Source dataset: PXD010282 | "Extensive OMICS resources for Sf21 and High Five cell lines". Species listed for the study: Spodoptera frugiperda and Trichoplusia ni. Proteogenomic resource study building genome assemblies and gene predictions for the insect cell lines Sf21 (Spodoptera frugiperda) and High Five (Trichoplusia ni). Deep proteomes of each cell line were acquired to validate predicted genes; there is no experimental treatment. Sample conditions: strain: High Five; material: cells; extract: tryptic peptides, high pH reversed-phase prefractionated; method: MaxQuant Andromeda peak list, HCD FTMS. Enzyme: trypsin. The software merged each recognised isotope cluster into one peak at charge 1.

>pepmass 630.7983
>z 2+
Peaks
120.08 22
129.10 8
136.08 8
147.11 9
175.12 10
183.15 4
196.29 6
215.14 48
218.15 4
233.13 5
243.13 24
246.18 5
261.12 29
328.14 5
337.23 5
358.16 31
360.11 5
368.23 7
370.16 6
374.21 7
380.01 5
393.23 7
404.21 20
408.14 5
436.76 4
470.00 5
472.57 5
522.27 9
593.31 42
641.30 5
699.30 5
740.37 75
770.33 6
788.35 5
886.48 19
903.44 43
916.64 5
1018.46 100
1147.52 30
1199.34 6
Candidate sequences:
#1 LEDYFAEFAR (confidence 99%)
Modifications: none
Molecular formula: C59H81N13O18
Share of listed intensity explained: 65%
Cleavages seen: 7 of 9
Measured neutral mass: 1259.582 Da
Order not fixed by the main ion series: L1-E2, F8-A9
Matched peaks:
y8	1018.46
y6	740.37
a2	215.14
y7	903.44
y5	593.31
b3	358.16
b2	243.13
immonium F	120.08
y1	175.12
y4	522.27
immonium Y	136.08
y3	393.23